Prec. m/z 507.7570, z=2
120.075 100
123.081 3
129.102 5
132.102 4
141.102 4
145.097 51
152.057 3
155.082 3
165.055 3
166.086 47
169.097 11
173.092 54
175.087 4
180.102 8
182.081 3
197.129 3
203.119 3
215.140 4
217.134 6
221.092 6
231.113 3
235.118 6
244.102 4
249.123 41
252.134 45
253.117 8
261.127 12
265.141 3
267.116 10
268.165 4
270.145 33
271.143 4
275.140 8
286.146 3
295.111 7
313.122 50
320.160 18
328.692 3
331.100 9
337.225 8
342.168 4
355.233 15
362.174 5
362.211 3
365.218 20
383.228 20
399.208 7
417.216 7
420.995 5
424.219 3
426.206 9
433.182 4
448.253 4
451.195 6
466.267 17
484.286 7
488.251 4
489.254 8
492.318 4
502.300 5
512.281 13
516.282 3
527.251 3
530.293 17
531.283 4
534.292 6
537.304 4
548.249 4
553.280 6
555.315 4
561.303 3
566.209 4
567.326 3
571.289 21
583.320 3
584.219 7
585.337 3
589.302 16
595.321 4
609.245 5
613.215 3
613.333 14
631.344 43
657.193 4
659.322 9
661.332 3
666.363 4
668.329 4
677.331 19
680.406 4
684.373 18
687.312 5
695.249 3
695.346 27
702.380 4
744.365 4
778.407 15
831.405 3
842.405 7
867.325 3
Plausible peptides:
* TAFPATIM(ox)F, 99%
Modifications: oxidation on M8
Formula: C48H71N9O13S
Precursor error: +10.1 ppm
Share of listed intensity explained: 52%
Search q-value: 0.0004
From protein: Ankyrin repeat and SOCS box protein 2 (ASB2, Q96Q27)
Location: 476-484
Measured neutral mass: 1013.499 Da
Order not fixed by the main ion series: T1-A2
Labelled peaks: b(2) at 173.092 | a(2) at 145.097 | y(2) at 313.122 | y(1) at 166.086 | internal-PAT-H2O at 252.134 | y(6)-CH4SO at 631.344 | y(2)-CH4SO at 249.123 | internal-PAT at 270.145 | y(6) at 695.346 | b(6)-H2O at 571.289 | internal-PATI at 383.228 | y(6)-H2O at 677.331 | b(7)-H2O at 684.373 | b(3) at 320.160 | b(6) at 589.302 | y(3) at 426.206 | y(7) at 842.405 | b(4)-H2O at 399.208 | y(2)-H2O at 295.111 | b(4) at 417.216 | y(5)-CH4SO at 534.292 | internal-TIM(ox) at 362.174 | b(7) at 702.380 | b(5) at 488.251 | a(6) at 561.303 | b(8)-H2O at 831.405 | y(4) at 527.251 | b(2)-H2O at 155.082

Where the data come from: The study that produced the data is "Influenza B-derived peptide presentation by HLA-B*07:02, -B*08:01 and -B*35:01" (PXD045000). Source organism: Homo sapiens. Experimental condition: strain: C1R.B*35:01; material: B-lymphoblastoid cells; genotype: transfected with HLA-B*35:01; treatment: uninfected; extract: HLA class I peptides immunopurified with W6/32 antibody; fraction: pool 2. The experiment did not involve protease digestion of the sample. Note that the instrument was Q Exactive.